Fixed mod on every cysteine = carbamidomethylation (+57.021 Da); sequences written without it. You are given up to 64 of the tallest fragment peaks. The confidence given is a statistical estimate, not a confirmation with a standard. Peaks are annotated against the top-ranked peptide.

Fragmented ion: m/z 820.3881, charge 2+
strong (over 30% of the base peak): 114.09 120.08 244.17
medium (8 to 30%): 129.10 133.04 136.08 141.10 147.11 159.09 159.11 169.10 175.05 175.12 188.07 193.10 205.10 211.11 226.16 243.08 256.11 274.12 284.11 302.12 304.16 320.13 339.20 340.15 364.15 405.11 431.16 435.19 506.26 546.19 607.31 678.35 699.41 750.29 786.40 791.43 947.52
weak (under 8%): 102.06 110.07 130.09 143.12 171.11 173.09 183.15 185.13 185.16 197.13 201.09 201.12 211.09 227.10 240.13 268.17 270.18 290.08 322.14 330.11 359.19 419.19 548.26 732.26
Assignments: y1 = 147.11 | y2 = 244.17 | y3 = 359.19 | y4 = 506.26 | y5 = 607.31 | y6 = 678.35 | y7 = 791.43 | y9 = 947.52 | b2 = 302.12 | b3 = 431.16 | b4 = 546.19 | y1-H2O = 129.10 | y1-NH3 = 130.09 | y2-H2O = 226.16 | b2-H2O = 284.11 | b6-H2O = 732.26 | a1 = 114.09 | a2 = 274.12 | int AT = 173.09 | int IA = 185.13 | int FG = 205.10 | int GVI = 270.18 | int CE = 290.08 | int FGV = 304.16 | int DFG = 320.13 | int TFD = 364.15 | int CED = 405.11 | int DFGV = 419.19 | int ATFD = 435.19 | imm(E) = 102.06 | imm(F) = 120.08 | imm(C(cam)) = 133.04
Best match: [+42.0106]-VCEDFGVIATFDPK
Match confidence: 99%
PTMs: acetylation on the N-terminus
Formula: C74H110N16O24S
From protein: Glutamine synthetase (GLUL, P15104)
Organism: Homo sapiens
Neutral mass: 1638.762 Da
Order not shown by the fragments: V1-C2, G6-V7

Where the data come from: In terms of species, the sample is from Homo sapiens. Recorded for this sample: material: ejaculated spermatozoa. The proteins had been digested by trypsin. Fragmented by HCD.